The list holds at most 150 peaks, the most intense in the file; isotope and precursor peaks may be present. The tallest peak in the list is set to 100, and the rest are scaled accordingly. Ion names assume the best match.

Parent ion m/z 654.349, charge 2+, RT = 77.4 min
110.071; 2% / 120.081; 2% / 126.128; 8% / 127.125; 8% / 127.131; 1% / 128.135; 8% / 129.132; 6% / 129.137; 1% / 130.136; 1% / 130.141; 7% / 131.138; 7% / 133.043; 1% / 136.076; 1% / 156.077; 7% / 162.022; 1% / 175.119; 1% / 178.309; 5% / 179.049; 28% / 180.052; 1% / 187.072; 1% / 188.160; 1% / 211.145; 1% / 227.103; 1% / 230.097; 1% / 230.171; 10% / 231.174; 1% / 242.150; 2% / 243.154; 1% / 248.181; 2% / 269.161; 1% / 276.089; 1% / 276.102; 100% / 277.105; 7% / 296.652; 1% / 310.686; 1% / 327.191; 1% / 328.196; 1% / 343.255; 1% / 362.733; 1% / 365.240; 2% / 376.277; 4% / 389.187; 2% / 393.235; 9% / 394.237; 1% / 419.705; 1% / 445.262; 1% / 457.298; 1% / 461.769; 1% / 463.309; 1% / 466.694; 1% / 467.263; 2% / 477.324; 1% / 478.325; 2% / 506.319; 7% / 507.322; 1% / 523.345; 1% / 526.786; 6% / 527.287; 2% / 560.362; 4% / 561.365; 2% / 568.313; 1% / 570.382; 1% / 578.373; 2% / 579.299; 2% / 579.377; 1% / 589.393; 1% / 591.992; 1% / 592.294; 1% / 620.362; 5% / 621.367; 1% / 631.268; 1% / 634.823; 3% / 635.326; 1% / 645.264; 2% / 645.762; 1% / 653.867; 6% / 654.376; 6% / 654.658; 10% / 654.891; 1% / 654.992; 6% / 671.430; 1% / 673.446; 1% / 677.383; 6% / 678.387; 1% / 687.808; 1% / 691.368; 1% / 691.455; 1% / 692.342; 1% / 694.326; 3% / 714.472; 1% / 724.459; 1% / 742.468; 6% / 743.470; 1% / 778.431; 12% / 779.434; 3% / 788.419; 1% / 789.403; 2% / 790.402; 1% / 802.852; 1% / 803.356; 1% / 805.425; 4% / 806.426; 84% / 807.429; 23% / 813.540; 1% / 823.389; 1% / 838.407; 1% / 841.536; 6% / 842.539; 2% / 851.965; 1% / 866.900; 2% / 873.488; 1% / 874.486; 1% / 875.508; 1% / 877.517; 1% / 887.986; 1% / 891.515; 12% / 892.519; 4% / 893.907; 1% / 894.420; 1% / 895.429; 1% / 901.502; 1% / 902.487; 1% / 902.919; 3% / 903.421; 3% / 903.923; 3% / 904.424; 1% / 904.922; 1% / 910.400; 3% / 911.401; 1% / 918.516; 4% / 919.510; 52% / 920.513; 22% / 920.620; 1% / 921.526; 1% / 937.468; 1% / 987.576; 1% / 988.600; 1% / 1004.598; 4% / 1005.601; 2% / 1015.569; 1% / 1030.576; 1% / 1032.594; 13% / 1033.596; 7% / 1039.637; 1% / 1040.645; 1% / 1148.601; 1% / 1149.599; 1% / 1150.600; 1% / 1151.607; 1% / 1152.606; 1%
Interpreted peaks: 126.128 [tag reporter]; 127.125 [tag reporter]; 127.131 [tag reporter]; 128.135 [tag reporter]; 129.132 [tag reporter]; 129.137 [tag reporter]; 130.136 [tag reporter]; 130.141 [tag reporter]; 131.138 [tag reporter]; 133.043 [Imm-C(cam)]; 136.076 [Imm-Y]; 179.049 [y1+]; 180.052 [y1+ M+1]; 187.072 [internal GE]; 211.145 [internal IP]; 230.171 [cleaved tag]; 231.174 [cleaved tag M+1]; 276.102 [y2+]; 277.105 [y2+ M+1]; 365.240 [a1+]; 389.187 [y3+]; 393.235 [b1+]; 394.237 [b1+ M+1]; 478.325 [a2+]; 506.319 [b2+]; 507.322 [b2+ M+1]; 620.362 [b3+]; 621.367 [b3+ M+1]; 677.383 [b4+]; 678.387 [b4+ M+1]; 778.431 [a5+]; 779.434 [a5+ M+1]; 788.419 [b5-H2O+]; 789.403 [b5-NH3+]; 790.402 [b5-NH3+ M+1]; 806.426 [b5+]; 807.429 [b5+ M+1]; 891.515 [a6+]; 892.519 [a6+ M+1]; 901.502 [b6-H2O+]; 902.487 [b6-NH3+]; 919.510 [b6+]; 920.513 [b6+ M+1]; 1004.598 [a7+]; 1005.601 [a7+ M+1]; 1015.569 [b7-NH3+]; 1032.594 [b7+]; 1033.596 [b7+ M+1]
Top candidate: [TMT6plex]-YINGEIIPC[Carbamidomethyl], 0.99
Mods: a TMT 6/10/11-plex tag on the N-terminus and carbamidomethylation on C9; Formula: C56[13C]4H95N12[15N]O17S; Theoretical neutral mass: 1306.6794 Da; Share of listed intensity explained: 73%; Bond coverage: 8 of 8; Peptide ends: one end was not made by the enzyme

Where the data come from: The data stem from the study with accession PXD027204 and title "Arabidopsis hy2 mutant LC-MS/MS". Sampled organism(s): Arabidopsis thaliana. The sample: strain: Col-4; material: seedlings; genotype: wild type; medium: half-strength Murashige and Skoog, 1% sucrose, agar; fraction: 5. For digestion, trypsin was used. Tandem mass spectra were obtained on Orbitrap Fusion Lumos by means of HCD fragmentation.